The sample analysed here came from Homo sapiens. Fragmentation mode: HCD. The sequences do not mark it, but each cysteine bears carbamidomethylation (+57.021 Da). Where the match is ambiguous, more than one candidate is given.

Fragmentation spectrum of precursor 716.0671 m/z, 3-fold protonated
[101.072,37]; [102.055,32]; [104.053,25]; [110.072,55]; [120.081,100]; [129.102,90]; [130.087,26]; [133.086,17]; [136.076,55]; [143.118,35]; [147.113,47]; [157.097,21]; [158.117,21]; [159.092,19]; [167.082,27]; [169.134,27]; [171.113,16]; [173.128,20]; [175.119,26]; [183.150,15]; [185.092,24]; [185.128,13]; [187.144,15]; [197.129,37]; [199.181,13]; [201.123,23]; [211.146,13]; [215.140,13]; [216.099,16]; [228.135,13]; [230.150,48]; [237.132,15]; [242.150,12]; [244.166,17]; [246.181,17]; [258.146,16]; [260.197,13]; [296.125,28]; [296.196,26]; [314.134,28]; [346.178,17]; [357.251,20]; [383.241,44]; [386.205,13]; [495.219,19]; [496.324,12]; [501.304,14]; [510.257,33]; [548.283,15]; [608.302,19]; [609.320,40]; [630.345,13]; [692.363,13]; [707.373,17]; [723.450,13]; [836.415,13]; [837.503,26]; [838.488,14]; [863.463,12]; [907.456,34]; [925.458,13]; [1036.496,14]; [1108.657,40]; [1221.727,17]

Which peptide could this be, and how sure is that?
PSEPVVTSQLGTINNLIHVK [0.99]

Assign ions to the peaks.
y1: 147.11
y2: 246.18
y3: 383.24
y4: 496.32
y6: 723.45
y7: 837.50
y10: 1108.66
y11: 1221.73
b2: 185.09
b3: 314.13
b5: 510.26
b6: 609.32
b9: 925.46
y1-18: 129.10
y1-17: 130.09
b2-18: 167.08
b3-18: 296.13
b7-18: 692.36
b9-18: 907.46
a2: 157.10
int PVV: 296.20
int SQLG: 386.21
imm Q: 101.07
imm E: 102.06
imm H: 110.07

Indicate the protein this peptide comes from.
5'-AMP-activated protein kinase subunit beta-2 (PRKAB2, O43741), residues 137 to 156.